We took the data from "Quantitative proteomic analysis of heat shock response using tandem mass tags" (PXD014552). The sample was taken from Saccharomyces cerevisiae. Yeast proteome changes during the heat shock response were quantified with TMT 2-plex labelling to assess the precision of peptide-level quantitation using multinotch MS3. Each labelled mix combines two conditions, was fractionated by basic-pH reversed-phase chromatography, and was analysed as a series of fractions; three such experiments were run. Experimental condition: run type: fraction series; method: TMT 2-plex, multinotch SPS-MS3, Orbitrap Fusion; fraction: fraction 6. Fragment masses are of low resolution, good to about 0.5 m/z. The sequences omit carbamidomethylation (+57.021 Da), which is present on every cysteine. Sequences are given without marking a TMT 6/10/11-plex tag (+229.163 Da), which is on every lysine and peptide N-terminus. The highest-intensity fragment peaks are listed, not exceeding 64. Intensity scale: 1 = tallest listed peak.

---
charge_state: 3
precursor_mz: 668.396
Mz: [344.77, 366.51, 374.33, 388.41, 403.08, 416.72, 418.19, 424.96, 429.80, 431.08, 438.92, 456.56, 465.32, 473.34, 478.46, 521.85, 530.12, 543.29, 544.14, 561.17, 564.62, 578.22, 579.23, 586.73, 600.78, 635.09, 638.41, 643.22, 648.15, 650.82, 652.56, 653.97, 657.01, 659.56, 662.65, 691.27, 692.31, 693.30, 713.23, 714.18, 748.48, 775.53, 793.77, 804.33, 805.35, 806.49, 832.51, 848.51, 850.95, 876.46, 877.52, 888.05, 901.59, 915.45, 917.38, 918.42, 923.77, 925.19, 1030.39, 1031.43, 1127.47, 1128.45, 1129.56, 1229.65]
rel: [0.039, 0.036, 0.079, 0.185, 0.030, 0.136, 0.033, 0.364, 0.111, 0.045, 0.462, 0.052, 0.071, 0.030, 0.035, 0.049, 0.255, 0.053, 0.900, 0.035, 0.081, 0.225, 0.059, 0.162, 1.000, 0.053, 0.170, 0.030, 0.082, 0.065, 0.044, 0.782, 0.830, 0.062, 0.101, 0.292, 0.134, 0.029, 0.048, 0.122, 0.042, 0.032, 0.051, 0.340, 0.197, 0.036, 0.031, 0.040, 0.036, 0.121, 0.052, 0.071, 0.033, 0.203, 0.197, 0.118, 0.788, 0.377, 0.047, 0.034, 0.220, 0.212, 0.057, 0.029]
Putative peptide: KTSTPLILICNER
Confidence: 99%
PTMs: only the fixed ones
Formula: C82[13C]8H157N21[15N]2O25S
Theoretical neutral mass: 2002.1651 Da
Backbone bonds with an ion: 9 of 12
Protein: Replication factor C subunit 1 (RFC1, P38630)
Fragment annotation: 600.78 is b7++, 544.14 is b6++, 657.01 is b8++, 438.92 is b4++, 804.33 is y6, 691.27 is y5, 578.22 is y4, 1127.47 is y9, 915.45 is b12++, 805.35 is y6 M+1, 917.38 is y7, 388.41 is b3++, 692.31 is y5 M+1, 876.46 is b4, 918.42 is y7 M+1, 662.65 is precursor-H2O+++, 564.62 is y9++, 579.23 is y4 M+1, 877.52 is b4 M+1, 848.51 is a4, 344.77 is b2++, 561.17 is y4-NH3, 418.19 is y3, 775.53 is b3